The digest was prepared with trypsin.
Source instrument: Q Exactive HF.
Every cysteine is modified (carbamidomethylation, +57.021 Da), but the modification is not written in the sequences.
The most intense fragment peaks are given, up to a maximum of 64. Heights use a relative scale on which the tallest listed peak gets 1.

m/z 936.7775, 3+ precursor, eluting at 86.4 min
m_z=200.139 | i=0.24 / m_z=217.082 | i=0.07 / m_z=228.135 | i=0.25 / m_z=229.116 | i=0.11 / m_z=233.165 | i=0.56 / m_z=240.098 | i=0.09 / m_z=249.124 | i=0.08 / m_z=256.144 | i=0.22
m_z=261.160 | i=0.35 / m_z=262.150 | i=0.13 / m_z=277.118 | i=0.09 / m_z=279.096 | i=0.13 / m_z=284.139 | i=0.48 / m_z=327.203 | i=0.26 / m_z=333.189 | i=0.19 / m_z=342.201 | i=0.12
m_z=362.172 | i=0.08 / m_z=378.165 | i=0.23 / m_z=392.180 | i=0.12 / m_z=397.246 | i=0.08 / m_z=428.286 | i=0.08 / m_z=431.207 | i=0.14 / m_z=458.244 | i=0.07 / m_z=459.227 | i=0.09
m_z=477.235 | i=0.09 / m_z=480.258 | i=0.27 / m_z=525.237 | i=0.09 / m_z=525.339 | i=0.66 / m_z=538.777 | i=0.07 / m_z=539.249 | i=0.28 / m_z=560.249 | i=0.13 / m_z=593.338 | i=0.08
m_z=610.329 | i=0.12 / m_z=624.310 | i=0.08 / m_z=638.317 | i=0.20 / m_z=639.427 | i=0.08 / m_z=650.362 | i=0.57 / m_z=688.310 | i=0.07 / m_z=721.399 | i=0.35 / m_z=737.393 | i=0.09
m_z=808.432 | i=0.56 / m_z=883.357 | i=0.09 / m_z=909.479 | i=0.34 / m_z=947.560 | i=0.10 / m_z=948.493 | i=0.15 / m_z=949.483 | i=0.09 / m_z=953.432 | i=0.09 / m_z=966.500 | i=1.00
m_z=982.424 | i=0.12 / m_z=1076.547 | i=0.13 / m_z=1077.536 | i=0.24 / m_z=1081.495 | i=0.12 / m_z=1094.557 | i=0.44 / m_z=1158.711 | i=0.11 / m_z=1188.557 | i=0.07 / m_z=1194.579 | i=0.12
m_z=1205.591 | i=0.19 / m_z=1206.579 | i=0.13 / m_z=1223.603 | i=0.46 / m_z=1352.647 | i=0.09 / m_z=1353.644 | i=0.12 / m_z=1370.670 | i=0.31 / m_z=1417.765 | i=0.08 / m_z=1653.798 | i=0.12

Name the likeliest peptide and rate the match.
FIYDVVSESDPWFEQGTSASLFAGR
Assignment confidence: almost certain

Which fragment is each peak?
217.082 = int(SE), 233.165 = a2, 249.124 = int(FE-CO), 256.144 = int(PW-CO), 261.160 = b2, 277.118 = int(FE), 279.096 = int(YD), 284.139 = int(PW), 378.165 = int(YDV), 392.180 = int(IYD), 431.207 = int(PWF), 477.235 = int(YDVV), 538.777 = y11-H2O++, 539.249 = b4, 560.249 = int(PWFE), 638.317 = b5, 650.362 = y6, 688.310 = int(PWFEQ), 721.399 = y7, 737.393 = b6, 808.432 = y8, 909.479 = y9, 948.493 = y10-H2O, 966.500 = y10, 1076.547 = y11-H2O, 1077.536 = y11-NH3, 1094.557 = y11, 1205.591 = y12-H2O, 1206.579 = y12-NH3, 1223.603 = y12, 1352.647 = y13-H2O, 1353.644 = y13-NH3, 1370.670 = y13, 1653.798 = y15